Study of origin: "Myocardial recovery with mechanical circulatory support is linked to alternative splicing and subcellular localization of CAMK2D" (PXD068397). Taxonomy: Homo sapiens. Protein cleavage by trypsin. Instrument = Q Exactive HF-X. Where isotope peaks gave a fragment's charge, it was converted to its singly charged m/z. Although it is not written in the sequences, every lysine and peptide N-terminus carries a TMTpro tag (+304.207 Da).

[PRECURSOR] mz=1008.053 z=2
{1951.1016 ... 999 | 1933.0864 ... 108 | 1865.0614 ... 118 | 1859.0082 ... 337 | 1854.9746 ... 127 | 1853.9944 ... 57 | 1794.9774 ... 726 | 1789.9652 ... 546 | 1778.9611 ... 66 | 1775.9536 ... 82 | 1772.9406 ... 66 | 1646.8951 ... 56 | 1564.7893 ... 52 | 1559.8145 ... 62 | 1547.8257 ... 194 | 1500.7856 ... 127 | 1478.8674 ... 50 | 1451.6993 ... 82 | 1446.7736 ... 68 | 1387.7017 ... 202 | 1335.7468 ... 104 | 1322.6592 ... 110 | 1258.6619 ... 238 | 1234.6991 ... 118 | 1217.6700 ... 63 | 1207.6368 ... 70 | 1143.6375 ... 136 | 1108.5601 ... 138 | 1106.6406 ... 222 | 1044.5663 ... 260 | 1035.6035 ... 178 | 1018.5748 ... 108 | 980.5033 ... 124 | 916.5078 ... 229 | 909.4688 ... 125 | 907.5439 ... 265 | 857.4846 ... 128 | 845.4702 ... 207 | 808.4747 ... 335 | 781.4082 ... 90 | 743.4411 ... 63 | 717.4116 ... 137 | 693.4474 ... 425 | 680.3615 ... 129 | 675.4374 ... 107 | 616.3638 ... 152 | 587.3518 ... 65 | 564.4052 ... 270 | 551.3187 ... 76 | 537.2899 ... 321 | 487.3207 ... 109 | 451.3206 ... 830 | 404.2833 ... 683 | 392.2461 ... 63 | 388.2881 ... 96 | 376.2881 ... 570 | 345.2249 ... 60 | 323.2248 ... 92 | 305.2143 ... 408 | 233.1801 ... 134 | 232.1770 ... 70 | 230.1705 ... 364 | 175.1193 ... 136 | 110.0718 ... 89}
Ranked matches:
1) VM(ox)ETQAQVDELK	99%
Mods: oxidation on M2; Elemental formula: C74[13C]14H149N17[15N]4O29S; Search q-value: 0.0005; Neutral mass: 2014.091 Da
Fragment matches:
{1951.1016 ... 999 n/a | 1933.0864 ... 108 n/a | 1865.0614 ... 118 n/a | 1859.0082 ... 337 n/a | 1854.9746 ... 127 n/a | 1853.9944 ... 57 n/a | 1794.9774 ... 726 n/a | 1789.9652 ... 546 n/a | 1778.9611 ... 66 n/a | 1775.9536 ... 82 n/a | 1772.9406 ... 66 n/a | 1646.8951 ... 56 n/a | 1564.7893 ... 52 b11 | 1559.8145 ... 62 n/a | 1547.8257 ... 194 y11-64 | 1500.7856 ... 127 b11-64 | 1478.8674 ... 50 n/a | 1451.6993 ... 82 b10 | 1446.7736 ... 68 y10-18 | 1387.7017 ... 202 b10-64 | 1335.7468 ... 104 y9 | 1322.6592 ... 110 b9 | 1258.6619 ... 238 b9-64 | 1234.6991 ... 118 y8 | 1217.6700 ... 63 y8-17 | 1207.6368 ... 70 b8 | 1143.6375 ... 136 b8-64 | 1108.5601 ... 138 b7 | 1106.6406 ... 222 y7 | 1044.5663 ... 260 b7-64 | 1035.6035 ... 178 y6 | 1018.5748 ... 108 y6-17 | 980.5033 ... 124 b6 | 916.5078 ... 229 b6-64 | 909.4688 ... 125 b5 | 907.5439 ... 265 y5 | 857.4846 ... 128 n/a | 845.4702 ... 207 b5-64 | 808.4747 ... 335 y4 | 781.4082 ... 90 b4 | 743.4411 ... 63 n/a | 717.4116 ... 137 b4-64 | 693.4474 ... 425 y3 | 680.3615 ... 129 b3 | 675.4374 ... 107 y3-18 | 616.3638 ... 152 b3-64 | 587.3518 ... 65 n/a | 564.4052 ... 270 y2 | 551.3187 ... 76 b2 | 537.2899 ... 321 n/a | 487.3207 ... 109 b2-64 | 451.3206 ... 830 y1 | 404.2833 ... 683 b1 | 392.2461 ... 63 n/a | 388.2881 ... 96 n/a | 376.2881 ... 570 a1 | 345.2249 ... 60 n/a | 323.2248 ... 92 n/a | 305.2143 ... 408 cleaved tag | 233.1801 ... 134 n/a | 232.1770 ... 70 n/a | 230.1705 ... 364 n/a | 175.1193 ... 136 n/a | 110.0718 ... 89 n/a}